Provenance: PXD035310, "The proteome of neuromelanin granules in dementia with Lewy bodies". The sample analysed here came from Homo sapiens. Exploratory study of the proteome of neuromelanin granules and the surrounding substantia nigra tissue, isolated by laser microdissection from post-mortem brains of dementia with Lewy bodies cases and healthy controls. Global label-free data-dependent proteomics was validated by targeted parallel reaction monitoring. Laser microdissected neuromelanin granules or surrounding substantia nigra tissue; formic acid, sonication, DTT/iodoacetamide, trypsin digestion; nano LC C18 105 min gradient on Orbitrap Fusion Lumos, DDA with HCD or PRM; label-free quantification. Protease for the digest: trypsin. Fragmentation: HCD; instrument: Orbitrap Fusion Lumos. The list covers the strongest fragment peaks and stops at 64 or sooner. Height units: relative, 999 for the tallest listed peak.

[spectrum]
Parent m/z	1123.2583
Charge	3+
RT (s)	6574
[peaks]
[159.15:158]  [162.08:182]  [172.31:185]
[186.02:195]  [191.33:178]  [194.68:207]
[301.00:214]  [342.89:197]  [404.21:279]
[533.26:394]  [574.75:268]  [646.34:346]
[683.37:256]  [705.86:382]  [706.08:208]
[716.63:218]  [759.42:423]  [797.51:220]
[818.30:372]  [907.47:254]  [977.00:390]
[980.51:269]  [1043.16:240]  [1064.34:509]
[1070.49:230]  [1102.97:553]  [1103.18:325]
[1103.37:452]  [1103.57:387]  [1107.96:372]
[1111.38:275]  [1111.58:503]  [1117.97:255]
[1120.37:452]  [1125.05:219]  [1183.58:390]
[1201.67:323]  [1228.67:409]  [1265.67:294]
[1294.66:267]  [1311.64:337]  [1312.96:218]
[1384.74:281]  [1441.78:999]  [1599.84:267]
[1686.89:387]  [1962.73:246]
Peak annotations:
404.21: y3+
533.26: y4+
646.34: y5+
705.86: b12++
759.42: y6+
1070.49: b9+
1183.58: b10+
1228.67: y10+
1311.64: b11+
1384.74: y12+
1441.78: y13+
1599.84: y15+
1686.89: y16+
Top hit: IFHLQAAC(+57.02)EIQVSALSSAGGVENLILLEQEK
Confidence: 0.90
Modifications: carbamidomethylation on C8 | Calculated monoisotopic mass: 3366.7493 Da | Precursor neutral mass: 3366.753 Da | Order taken from the database: I1-E9, S13-L15, S17-A18, G20-V21, E22-I25, Q29-K31